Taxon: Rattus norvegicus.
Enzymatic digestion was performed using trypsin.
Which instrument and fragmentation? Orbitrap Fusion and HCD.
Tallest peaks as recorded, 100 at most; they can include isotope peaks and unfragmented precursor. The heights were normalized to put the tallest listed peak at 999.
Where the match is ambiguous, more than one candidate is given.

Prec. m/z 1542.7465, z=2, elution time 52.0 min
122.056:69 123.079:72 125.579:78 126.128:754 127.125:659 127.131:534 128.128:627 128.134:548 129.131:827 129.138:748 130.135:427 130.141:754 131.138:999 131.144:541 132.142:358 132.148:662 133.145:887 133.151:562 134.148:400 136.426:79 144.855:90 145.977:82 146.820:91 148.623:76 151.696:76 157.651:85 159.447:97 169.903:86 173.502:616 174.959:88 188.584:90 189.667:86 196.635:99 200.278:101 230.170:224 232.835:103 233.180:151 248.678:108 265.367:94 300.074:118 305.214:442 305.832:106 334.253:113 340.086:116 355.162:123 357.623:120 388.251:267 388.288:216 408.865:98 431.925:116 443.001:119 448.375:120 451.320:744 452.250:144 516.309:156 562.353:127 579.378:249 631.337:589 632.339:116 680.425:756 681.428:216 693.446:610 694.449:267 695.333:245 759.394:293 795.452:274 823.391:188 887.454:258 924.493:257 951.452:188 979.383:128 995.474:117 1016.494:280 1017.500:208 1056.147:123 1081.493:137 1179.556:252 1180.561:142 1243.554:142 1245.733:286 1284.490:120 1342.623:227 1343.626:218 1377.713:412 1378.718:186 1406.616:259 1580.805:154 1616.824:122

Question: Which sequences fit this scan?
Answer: [+304.2071]-M[+15.9949]QDQQEYYVTTPGAEVEDTQK[+304.2071], very strong, 99%

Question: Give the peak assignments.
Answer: reporter ion = 131.14, reporter ion = 133.15, reporter ion = 129.13, y3+ = 680.43, reporter ion = 130.14, reporter ion = 126.13, reporter ion = 129.14, y1+ = 451.32, reporter ion = 132.15, reporter ion = 127.13, reporter ion = 128.13, b3-CH4SO+ = 631.34, reporter ion = 133.15, reporter ion = 128.13, reporter ion = 131.14, reporter ion = 127.13, whole tag = 305.21, reporter ion = 130.14, y10+ = 1377.71, reporter ion = 134.15, reporter ion = 132.14, b4-CH4SO+ = 759.39, b6-CH4SO+ = 1016.49, y4+ = 795.45, b8+ = 1406.62, b5-CH4SO+ = 887.45, y5+ = 924.49, b7-CH4SO+ = 1179.56, y2+ = 579.38, b3+ = 695.33, b8-CH4SO+ = 1342.62, b8-CH4SO+ iso1 = 1343.63, y3+ iso1 = 681.43, b6-CH4SO+ iso1 = 1017.50, b5+ = 951.45, b4+ = 823.39, y10+ iso1 = 1378.72, b2-CH4SO+ = 516.31, b1+ = 452.25, b7-CH4SO+ iso1 = 1180.56, b7+ = 1243.55, y2-NH3+ = 562.35, int(PGAE) = 355.16, b3-CH4SO+ iso1 = 632.34